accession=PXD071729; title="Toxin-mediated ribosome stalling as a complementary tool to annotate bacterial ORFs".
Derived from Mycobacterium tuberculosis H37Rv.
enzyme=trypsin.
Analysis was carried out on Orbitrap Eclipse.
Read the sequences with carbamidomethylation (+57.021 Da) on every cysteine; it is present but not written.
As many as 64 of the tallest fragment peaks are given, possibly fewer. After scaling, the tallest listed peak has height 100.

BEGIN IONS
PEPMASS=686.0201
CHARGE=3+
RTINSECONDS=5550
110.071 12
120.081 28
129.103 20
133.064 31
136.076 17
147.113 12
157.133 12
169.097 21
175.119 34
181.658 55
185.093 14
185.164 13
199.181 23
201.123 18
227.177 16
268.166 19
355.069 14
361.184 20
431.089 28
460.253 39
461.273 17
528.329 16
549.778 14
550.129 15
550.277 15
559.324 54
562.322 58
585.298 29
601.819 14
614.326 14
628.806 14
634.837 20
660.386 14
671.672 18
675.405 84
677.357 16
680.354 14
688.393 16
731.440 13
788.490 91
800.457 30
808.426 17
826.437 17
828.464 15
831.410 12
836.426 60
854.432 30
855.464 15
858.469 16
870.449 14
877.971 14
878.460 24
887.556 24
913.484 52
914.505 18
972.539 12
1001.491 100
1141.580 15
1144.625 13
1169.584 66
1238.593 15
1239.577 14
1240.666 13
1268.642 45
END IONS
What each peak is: 175.12 -> y1, 361.18 -> y3, 460.25 -> y4, 559.32 -> y5, 601.82 -> y10++, 628.81 -> b11++, 680.35 -> p-NH3+++, 800.46 -> y7, 836.43 -> b8-H2O, 854.43 -> b8, 877.97 -> y15++, 913.48 -> y16++, 1001.49 -> y8-NH3, 1238.59 -> b11-H2O, 1239.58 -> b11-NH3
Best candidate: ETAGERPIPSW(diox)LQVVGER
Reliability: uncertain, 40%
Alternatives: n/a
Observed mass: 2055.038 Da